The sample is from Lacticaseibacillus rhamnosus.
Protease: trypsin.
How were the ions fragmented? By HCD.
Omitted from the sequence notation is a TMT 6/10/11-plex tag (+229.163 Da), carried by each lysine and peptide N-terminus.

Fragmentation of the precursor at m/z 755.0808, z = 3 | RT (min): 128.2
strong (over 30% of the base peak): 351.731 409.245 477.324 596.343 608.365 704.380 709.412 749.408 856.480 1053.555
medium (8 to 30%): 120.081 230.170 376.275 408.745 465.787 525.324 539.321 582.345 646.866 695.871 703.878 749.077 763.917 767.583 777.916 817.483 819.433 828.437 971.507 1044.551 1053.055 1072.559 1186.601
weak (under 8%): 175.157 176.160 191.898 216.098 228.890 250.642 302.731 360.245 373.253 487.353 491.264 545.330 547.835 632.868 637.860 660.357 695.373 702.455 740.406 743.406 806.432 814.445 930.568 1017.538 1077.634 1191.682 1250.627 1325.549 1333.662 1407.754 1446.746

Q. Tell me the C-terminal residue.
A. The residue is lysine (K).

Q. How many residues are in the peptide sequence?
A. Its length is 13 residues.

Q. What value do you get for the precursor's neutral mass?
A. The neutral mass is 2262.221 Da, from (m/z − 1.00728) × 3.

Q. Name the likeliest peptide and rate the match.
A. KDDLFNTDFTMTK
Estimated probability: 99%
Other contenders: none found

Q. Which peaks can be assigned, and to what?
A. y1 at 376.275, y2 at 477.324, y3 at 608.365, y4 at 709.412, y5 at 856.480, y6 at 971.507, y7 at 1072.559, y8 at 1186.601, y9 at 1333.662, y10 at 1446.746, b2 at 702.455, b2++ at 351.731, b3 at 817.483, b3++ at 409.245, b4 at 930.568, b4++ at 465.787, b5 at 1077.634, b5++ at 539.321, b6 at 1191.682, b6++ at 596.343, b7++ at 646.866, b8 at 1407.754, b8++ at 704.380, b9++ at 777.916, b10++ at 828.437, b7-H2O++ at 637.860, b8-H2O++ at 695.373, b8-NH3++ at 695.871, b10-H2O++ at 819.433, precursor-H2O+++ at 749.077, precursor-NH3+++ at 749.408, int. NT at 216.098, imm(F) at 120.081, intact tag at 230.170

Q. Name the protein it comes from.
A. Aminopeptidase (CYJ91_13175, A0AAP8IZ23), residues 339 to 351 (other genes whose proteins hold it: 2).

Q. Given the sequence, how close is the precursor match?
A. +1.4 ppm, based on a calculated m/z of 755.0798.

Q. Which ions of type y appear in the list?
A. y1, y2, y3, y4, y5, y6, y7, y8, y9 and y10.